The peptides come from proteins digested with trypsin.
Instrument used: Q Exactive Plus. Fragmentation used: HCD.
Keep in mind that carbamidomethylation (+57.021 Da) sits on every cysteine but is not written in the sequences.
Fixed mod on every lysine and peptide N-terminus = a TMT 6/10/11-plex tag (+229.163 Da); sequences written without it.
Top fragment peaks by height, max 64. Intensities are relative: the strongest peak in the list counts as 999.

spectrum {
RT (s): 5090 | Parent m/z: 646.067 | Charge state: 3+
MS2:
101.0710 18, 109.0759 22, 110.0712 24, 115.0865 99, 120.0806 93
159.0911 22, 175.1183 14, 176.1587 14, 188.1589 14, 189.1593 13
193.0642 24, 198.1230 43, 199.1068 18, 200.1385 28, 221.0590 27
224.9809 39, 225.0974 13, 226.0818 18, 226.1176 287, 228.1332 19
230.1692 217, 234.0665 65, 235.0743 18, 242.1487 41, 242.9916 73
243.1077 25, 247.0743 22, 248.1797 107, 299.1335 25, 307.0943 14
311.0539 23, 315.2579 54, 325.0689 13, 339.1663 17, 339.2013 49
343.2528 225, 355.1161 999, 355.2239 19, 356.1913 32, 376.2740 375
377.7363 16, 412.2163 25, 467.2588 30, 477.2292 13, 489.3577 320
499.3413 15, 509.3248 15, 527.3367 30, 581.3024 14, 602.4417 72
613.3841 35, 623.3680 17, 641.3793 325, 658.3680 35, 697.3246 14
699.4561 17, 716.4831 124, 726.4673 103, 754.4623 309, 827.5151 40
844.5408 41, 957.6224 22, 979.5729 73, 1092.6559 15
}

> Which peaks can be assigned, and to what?
101.0710 is Imm-Q; 198.1230 is int(PQ-CO); 200.1385 is int(NL-CO); 226.1176 is int(PQ); 228.1332 is int(NL); 230.1692 is tag ion; 242.1487 is int(QL); 243.1077 is int(QN); 299.1335 is int(PSN); 315.2579 is a1; 339.2013 is int(LPQ); 343.2528 is b1; 356.1913 is int(LQN); 376.2740 is y1; 412.2163 is int(PSNL); 467.2588 is int(PQLQ); 489.3577 is y2; 499.3413 is a3; 509.3248 is b3-H2O; 527.3367 is b3; 581.3024 is int(PQLQN); 602.4417 is y3; 613.3841 is a4; 623.3680 is b4-H2O; 641.3793 is b4; 699.4561 is y4-NH3; 716.4831 is y4; 726.4673 is a5; 754.4623 is b5; 827.5151 is y5-NH3; 844.5408 is y5; 957.6224 is y6; 979.5729 is b7; 1092.6559 is b8

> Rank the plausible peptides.
LPSNLPQLQNLIK
Estimated confidence: secure, 99%

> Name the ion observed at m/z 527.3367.
What appears at m/z 527.3367 is b3, namely the first 3 residues (LPS), charge 1+.

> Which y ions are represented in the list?
y1, y2, y3, y4, y5 and y6.